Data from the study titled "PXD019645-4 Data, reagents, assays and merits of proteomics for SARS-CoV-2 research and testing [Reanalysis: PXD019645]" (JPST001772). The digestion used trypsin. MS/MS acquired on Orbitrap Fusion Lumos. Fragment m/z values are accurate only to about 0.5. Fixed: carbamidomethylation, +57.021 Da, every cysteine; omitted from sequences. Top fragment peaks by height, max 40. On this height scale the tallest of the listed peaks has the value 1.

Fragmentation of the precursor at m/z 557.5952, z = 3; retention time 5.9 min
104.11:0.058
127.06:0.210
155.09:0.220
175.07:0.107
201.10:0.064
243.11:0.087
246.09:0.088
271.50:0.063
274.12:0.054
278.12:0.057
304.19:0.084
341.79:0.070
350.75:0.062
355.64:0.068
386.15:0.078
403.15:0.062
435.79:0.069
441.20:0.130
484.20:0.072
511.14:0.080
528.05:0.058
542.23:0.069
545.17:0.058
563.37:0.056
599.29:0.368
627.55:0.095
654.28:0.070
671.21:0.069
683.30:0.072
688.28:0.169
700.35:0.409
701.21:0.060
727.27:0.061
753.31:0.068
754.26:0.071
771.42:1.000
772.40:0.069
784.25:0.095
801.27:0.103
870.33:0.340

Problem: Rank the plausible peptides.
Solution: GPMNQCLVATGTHER [confident]

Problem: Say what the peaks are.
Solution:
104.11  immonium M
127.06  a(2)
155.09  b(2)
175.07  y(1)
304.19  y(2)
350.75  y(6)^2+
386.15  y(7)^2+
435.79  y(8)^2+
441.20  y(3)
511.14  b(5)-NH3
542.23  y(4)
563.37  y(10)-H2O^2+
599.29  y(5)
627.55  y(11)-H2O^2+
671.21  b(6)-NH3
683.30  y(6)-NH3
688.28  b(6)
700.35  y(6)
701.21  y(6) isotope
771.42  y(7)
772.40  y(7) isotope
801.27  b(7)
870.33  y(8)

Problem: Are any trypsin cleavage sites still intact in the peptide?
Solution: Count: 0.

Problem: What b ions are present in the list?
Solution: b2, b6 and b7.

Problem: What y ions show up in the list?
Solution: y1, y2, y3, y4, y5, y6, y7 and y8.